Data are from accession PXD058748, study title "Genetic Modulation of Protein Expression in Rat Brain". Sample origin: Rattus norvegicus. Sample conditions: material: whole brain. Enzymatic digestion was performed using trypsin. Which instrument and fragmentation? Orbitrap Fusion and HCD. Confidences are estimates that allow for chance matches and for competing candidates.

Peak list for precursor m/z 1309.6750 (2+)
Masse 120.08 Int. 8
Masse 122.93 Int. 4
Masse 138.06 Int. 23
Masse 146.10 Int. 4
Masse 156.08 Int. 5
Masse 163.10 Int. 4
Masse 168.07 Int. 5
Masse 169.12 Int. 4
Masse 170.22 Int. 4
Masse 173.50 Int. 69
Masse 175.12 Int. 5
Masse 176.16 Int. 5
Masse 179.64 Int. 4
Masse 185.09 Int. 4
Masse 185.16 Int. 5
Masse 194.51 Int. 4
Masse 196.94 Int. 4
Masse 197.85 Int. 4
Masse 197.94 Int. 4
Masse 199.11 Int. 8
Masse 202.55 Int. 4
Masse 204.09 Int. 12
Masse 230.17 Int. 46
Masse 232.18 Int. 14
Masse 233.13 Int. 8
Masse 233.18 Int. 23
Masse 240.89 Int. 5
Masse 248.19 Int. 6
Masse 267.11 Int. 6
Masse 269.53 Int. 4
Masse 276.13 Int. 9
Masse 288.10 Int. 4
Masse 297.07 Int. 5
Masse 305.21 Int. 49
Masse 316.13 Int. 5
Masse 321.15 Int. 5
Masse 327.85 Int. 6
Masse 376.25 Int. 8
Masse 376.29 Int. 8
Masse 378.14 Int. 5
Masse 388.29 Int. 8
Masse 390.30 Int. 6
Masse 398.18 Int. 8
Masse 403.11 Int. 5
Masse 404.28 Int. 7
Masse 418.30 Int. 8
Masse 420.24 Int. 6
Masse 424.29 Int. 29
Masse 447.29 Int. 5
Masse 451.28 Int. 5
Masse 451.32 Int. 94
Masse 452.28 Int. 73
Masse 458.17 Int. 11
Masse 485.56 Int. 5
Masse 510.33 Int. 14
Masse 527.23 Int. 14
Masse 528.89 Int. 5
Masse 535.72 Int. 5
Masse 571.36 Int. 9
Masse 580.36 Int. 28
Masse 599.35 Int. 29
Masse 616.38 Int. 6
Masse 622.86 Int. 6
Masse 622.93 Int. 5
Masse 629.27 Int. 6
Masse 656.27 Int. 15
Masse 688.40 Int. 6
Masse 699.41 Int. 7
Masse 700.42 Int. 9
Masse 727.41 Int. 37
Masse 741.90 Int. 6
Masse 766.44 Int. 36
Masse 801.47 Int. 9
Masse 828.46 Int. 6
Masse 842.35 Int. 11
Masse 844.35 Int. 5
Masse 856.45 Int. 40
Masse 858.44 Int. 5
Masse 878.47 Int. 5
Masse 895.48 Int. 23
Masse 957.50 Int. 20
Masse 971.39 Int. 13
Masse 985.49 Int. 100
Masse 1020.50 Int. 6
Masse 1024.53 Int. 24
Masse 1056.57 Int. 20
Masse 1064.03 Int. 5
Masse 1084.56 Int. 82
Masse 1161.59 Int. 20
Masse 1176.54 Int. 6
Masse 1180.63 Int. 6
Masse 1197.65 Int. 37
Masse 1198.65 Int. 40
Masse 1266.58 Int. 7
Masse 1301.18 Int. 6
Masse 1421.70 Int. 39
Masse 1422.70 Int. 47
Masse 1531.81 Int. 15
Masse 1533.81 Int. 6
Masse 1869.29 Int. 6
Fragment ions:
y1 +K[TMTpro] 451.32
y2 +E 580.36
y3 +W 766.44
y4 +E 895.48
y5 +E 1024.53
y6 +H 1161.59
y8 +PY 1421.70
b1 +[TMTpro]-F 452.28
b2 +F 599.35
b3 +Q 727.41
b4 +E 856.45
b5 +E 985.49
b6 +V 1084.56
b7 +I 1197.65
b7-NH3 1180.63
a1 424.29
a2 571.36
a3 699.41
a4 828.46
a5 957.50
a6 1056.57
HE internal 267.11
FQ internal 276.13
EW internal 316.13
PYH internal 398.18
PYHE internal 527.23
PYHEE internal 656.27
PYHEEW internal 842.35
imm(F) 120.08
whole tag 305.21
b7 iso1 1198.65
y8 iso1 1422.70
Suggested sequence: [TMTpro]-FFQEEVIPYHEEWEK[TMTpro]
Match confidence: very high
Mods: a TMTpro tag on the N-terminus and a TMTpro tag on K15 | Formula: C112[13C]14H178N22[15N]4O34 | Calculated monoisotopic mass: 2617.3350 Da | Error: +0.2 ppm | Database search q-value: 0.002 | Taxon: Rattus norvegicus | Precursor neutral mass: 2617.335 Da | Stretches of unproven order: P8-Y9